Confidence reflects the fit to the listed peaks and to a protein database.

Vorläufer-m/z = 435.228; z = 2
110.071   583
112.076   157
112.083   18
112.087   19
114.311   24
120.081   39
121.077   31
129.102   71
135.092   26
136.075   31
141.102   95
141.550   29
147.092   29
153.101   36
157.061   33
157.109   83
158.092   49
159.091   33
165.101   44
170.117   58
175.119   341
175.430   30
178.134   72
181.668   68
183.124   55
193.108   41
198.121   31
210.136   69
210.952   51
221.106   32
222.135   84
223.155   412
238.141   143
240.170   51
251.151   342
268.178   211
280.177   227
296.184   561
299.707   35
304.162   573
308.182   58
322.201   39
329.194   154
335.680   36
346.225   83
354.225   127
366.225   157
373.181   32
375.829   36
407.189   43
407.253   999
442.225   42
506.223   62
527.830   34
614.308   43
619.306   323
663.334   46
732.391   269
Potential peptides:
1. HLLSDER | almost certain
Elemental formula: C36H60N12O13
Monoisotopic mass: 868.4403 Da
Matched intensity: 42%
Protein match: AB hydrolase-1 domain-containing protein (Rv3312c, O53363)
Protein positions: 201-207
Organism: Mycobacterium tuberculosis
Observed mass: 868.441 Da
Residues the ladder does not order: S4-D5
Identified fragments: y1 175.119; y2 304.162; y4 506.223; y5 619.306; y6 732.391; b2 251.151; y1-H2O 157.109; y1-NH3 158.092; b3-H2O 346.225; a2 223.155; imm. H 110.071; imm. R-NH3 112.087

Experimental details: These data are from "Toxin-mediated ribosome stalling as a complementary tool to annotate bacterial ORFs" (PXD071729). This one is from Mycobacterium tuberculosis H37Rv. The peptides come from proteins digested with trypsin. The mass spectrometer used for acquisition was Orbitrap Eclipse.